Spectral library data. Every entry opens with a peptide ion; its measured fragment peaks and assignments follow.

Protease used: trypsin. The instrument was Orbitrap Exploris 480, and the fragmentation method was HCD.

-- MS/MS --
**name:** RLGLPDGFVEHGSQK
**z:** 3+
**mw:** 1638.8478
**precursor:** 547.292
* 110.071		0.362 immonium H
* 120.081		1.000 immonium F
* 127.088		0.165 b2-NH3 2+
* 129.103		0.852 y1-H2O
* 136.076		0.163
* 147.114		0.327 y1
* 161.438		0.151
* 175.121		0.155
* 187.109		0.830
* 215.104		0.643
* 217.137		0.185
* 249.127		0.195
* 324.027		0.556
* 349.211		0.247
* 408.670		0.479
* 409.170		0.593
* 440.300		0.555 b4
* 445.715		0.358
* 448.280		0.181
* 454.718		0.736
* 494.749		0.195 y9 2+
* 524.278		0.146
* 529.284		0.169
* 538.292		0.242
* 541.953		0.185
* 556.282		0.288 y5
* 585.409		0.943
* 634.349		0.716
* 635.344		0.382 b6-NH3
* 652.374		0.306 b6
* 667.324		0.167 y6-H2O
* 685.335		0.317 y6
* 709.400		0.706 b7
* 765.381		0.858
* 784.399		0.314 y7
* 816.346		0.260
* 817.335		0.195
* 828.475		0.223 a8
* 856.468		0.468 b8
* 878.465		0.527
Estimated probability: 0.99

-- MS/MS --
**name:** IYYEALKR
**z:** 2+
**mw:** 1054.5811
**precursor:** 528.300
* 110.072		0.102
* 129.103		0.181
* 136.076		0.237 immonium Y
* 159.077		0.048
* 166.062		0.126
* 175.120		0.094 y1
* 187.072		0.045
* 192.103		0.039
* 196.091		0.041
* 237.125		0.047
* 241.113		0.125
* 247.107		0.044
* 249.161		0.140 a2
* 252.081		0.161
* 265.119		0.041
* 269.108		0.505
* 277.156		0.047 b2
* 345.702		0.087
* 390.225		0.057 y6 2+
* 394.229		0.344
* 471.758		0.065 y7 2+
* 487.339		0.054 y4
* 499.306		0.054
* 592.290		0.104
* 598.372		0.058 y5-H2O
* 604.307		0.040
* 605.313		0.088
* 616.379		0.099 y5
* 676.349		0.085
* 677.350		0.105
* 690.396		0.202
* 755.351		0.042
* 770.427		0.065
* 779.445		0.302 y6
* 787.449		1.000
* 789.438		0.070
* 790.434		0.103
* 826.484		0.140
* 870.375		0.085
* 942.510		0.113 y7
Estimated probability: 0.99